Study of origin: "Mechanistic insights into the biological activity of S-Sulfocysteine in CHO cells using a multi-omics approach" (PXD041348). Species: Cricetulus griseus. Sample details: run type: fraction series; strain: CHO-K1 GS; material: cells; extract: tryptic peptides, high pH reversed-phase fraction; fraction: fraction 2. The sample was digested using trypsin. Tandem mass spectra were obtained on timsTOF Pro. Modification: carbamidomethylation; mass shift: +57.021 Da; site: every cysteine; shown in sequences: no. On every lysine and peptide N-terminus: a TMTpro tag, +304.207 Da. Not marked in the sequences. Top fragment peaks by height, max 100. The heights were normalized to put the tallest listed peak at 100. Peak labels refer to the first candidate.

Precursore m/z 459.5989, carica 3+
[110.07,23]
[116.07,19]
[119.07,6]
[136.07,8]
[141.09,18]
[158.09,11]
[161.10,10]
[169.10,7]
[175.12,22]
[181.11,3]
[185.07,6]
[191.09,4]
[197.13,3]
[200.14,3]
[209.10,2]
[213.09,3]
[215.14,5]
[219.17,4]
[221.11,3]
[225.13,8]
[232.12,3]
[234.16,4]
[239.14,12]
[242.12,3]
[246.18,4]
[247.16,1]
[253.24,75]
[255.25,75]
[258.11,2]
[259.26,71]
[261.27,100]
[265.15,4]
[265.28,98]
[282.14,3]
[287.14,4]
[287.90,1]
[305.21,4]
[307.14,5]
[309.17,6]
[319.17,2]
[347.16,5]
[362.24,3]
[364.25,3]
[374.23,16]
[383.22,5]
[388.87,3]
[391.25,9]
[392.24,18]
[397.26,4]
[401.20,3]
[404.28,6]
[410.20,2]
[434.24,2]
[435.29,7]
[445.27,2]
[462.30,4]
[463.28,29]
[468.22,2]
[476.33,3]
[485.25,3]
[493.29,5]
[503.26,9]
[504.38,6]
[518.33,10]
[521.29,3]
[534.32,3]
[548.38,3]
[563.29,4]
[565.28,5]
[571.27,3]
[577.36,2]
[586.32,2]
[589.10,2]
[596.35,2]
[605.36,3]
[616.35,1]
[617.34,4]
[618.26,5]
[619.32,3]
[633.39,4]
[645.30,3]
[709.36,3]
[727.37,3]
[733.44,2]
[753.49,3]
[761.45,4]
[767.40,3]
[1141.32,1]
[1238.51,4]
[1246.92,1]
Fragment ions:
463.28  b2
392.24  b1
158.09  y1-NH3
503.26  y4
435.29  a2
305.21  cleaved tag
633.39  b4
761.45  b5
485.25  y4-H2O
548.38  a3
364.25  a1
727.37  y6-NH3
445.27  b2-H2O
616.35  y5
Putative IDs: {"SAIGQLEQAR": "good, 90%"}
Modifications: only the fixed ones | Bonds covered: 5 of 9 | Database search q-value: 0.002